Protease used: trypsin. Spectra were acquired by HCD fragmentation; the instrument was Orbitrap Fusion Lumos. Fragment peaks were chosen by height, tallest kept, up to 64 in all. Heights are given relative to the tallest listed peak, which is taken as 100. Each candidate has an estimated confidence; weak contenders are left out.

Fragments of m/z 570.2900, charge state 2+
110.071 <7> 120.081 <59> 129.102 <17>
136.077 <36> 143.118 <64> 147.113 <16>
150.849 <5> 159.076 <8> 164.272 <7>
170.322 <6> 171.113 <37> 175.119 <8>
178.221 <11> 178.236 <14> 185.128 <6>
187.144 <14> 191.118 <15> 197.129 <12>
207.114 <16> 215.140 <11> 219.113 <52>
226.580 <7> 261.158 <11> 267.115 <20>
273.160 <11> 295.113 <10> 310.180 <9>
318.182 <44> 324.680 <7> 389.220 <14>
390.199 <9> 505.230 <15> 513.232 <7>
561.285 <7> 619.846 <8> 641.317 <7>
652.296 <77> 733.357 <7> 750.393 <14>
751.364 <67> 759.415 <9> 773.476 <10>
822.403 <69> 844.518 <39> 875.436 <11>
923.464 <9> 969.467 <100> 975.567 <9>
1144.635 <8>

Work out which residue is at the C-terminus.
Lysine, written K.

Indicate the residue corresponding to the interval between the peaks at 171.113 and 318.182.
A gap of 147.069 fits phenylalanine (F), residue mass 147.068.

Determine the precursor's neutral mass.
The neutral mass is 1138.565 Da, from (m/z − 1.00728) × 2.

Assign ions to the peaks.
y8 (969.467), y5 (652.296), y7 (822.403), y6 (751.364), a2 (143.118), imm. F (120.081), internal-FA (219.113), b3 (318.182), b2 (171.113), y1-18 (129.102), y1 (147.113), internal-FA-28 (191.118), y4 (505.230), b7 (750.393), b4 (389.220), y2 (261.158), y3 (390.199), p-18^2+ (561.285), y6-18 (733.357)

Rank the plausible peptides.
AVFAVFDENK
Confidence: 0.99